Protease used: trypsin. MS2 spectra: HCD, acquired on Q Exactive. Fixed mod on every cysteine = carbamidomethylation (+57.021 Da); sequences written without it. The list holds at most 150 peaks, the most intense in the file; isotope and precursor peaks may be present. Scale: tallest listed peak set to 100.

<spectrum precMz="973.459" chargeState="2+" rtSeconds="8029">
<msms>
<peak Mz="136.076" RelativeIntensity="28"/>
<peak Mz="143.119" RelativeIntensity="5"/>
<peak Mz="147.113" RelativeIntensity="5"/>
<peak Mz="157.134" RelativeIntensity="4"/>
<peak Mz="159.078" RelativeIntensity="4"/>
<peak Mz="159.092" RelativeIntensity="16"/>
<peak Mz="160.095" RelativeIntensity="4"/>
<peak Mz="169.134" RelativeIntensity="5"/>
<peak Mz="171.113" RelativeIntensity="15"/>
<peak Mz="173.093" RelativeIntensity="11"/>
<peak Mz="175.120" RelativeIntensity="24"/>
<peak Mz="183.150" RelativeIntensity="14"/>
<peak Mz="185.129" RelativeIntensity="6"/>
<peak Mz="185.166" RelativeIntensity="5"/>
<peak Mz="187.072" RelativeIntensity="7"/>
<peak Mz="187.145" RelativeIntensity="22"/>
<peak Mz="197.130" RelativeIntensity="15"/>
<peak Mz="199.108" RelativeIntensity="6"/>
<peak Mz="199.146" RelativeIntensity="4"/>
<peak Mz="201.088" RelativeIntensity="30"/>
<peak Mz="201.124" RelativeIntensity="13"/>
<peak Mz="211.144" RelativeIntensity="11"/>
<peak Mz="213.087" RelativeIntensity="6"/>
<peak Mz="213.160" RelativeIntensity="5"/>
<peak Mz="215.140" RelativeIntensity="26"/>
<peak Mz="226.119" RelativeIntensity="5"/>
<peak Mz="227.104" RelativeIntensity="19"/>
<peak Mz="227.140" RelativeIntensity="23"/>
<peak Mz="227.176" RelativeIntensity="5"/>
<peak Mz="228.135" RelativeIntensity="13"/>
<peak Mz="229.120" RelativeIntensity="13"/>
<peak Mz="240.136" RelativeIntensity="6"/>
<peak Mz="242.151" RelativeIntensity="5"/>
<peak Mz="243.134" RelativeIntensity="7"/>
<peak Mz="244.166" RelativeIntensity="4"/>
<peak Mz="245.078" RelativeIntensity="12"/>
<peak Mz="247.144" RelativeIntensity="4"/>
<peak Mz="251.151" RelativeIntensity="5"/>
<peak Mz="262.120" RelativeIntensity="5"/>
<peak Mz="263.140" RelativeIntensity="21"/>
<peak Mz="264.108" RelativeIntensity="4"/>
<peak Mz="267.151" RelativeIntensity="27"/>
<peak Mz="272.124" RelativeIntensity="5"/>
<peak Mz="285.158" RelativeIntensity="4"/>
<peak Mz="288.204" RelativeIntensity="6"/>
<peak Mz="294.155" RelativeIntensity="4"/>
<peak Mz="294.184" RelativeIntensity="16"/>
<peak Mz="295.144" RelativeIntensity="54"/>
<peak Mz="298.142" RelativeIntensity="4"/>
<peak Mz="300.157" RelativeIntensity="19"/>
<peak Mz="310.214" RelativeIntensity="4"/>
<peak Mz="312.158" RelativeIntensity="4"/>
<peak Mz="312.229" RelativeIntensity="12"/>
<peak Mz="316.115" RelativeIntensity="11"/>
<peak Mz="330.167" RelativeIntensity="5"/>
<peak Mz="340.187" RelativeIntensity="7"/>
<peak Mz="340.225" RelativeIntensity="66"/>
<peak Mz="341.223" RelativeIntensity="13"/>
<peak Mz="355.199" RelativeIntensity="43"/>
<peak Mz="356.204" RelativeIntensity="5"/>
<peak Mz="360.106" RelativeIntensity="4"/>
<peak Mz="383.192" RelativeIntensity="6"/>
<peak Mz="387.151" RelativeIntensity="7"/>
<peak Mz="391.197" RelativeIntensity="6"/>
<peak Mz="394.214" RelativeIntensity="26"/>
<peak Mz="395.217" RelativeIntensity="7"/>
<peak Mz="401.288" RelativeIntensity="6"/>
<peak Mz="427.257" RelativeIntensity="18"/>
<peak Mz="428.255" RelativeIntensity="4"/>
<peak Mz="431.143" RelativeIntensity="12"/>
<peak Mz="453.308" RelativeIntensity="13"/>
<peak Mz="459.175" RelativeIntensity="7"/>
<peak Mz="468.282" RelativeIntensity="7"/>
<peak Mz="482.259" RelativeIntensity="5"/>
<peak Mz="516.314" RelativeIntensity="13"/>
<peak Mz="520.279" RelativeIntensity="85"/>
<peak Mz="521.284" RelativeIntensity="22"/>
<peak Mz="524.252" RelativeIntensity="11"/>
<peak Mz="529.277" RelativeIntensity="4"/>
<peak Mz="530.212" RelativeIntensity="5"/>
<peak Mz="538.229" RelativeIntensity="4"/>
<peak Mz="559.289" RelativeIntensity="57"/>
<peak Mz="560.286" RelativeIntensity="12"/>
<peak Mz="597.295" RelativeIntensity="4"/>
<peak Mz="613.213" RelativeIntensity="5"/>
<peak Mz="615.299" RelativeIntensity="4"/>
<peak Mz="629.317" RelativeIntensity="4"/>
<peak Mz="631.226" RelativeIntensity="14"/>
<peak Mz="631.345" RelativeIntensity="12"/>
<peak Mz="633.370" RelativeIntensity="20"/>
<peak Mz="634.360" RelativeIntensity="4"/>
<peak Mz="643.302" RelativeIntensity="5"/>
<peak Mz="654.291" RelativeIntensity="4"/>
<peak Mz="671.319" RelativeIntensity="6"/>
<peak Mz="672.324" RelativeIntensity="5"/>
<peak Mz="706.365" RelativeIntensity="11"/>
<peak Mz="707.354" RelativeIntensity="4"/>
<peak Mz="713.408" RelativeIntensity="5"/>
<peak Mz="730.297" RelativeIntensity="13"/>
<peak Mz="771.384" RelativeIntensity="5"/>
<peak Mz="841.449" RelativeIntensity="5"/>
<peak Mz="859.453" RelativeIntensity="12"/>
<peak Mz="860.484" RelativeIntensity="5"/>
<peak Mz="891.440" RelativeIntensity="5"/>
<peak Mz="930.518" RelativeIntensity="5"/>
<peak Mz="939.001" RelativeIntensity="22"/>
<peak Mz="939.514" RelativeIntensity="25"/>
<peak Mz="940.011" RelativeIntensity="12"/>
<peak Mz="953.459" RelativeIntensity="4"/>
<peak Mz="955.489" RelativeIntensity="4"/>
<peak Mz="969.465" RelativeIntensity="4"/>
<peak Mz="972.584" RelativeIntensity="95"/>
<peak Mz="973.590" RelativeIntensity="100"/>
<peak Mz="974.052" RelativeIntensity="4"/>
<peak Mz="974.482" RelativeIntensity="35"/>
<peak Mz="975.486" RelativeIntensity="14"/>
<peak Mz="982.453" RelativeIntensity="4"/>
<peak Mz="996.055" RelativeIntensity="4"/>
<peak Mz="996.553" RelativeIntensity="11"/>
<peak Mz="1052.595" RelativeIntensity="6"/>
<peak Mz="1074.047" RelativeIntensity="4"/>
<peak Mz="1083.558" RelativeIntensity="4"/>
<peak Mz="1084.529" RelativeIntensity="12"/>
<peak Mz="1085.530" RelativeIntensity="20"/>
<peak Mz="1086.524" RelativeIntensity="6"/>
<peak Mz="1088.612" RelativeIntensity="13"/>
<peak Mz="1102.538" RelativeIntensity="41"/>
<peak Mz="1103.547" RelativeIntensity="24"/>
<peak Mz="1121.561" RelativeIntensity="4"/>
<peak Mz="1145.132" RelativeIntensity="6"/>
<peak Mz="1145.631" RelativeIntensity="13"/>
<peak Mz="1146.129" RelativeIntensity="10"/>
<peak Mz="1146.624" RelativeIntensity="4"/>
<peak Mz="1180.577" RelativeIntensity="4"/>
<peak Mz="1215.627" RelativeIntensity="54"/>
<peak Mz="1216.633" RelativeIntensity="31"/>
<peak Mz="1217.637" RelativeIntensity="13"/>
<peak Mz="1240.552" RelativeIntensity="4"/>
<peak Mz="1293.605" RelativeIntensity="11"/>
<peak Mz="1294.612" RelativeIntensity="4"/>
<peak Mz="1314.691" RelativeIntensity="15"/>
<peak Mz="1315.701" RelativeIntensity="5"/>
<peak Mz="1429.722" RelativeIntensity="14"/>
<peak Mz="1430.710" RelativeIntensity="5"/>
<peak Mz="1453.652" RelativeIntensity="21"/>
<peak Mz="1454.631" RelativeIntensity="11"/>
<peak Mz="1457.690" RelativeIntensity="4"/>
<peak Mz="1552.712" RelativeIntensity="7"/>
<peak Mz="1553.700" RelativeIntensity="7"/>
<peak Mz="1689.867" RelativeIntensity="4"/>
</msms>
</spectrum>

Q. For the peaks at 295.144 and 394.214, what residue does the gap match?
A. With a residue mass of 99.068, valine (V) matches the gap of 99.070.

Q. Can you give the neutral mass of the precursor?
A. 1944.903 Da. Working: subtract the proton mass 1.00728 from the m/z, then multiply by 2.

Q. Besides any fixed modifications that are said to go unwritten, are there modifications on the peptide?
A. No modifications to list.

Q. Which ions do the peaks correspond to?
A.
559.289  y4+
295.144  b2+
267.151  a2+
394.214  b3+
1453.652  y12+
159.092  Imm-W
1293.605  y11+
706.365  y5+
395.217  b3+ isotope
1552.712  y13+
147.113  y1+
891.440  y7+
1240.552  b11+
160.095  Imm-W isotope
1294.612  y11+ isotope
1121.561  y9+

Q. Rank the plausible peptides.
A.
1. FFVVCGDMVNAFPWEK	0.95
Likely co-fragmented peptide: AEADEDVIQDEVDDLLR, charge 2, m/z 972.96; its peaks: y1+ 175.120, b2+ 201.088, b3+ 272.124, y2+ 288.204, b4+ 387.151, y3+ 401.288, y4+ 516.314, b6+ 631.226, y5+ 631.345, b7+ 730.297, y7+ 859.453, y8+ 974.482, y9+ 1102.538, y10+ 1215.627, y11+ 1314.691, y12+ 1429.722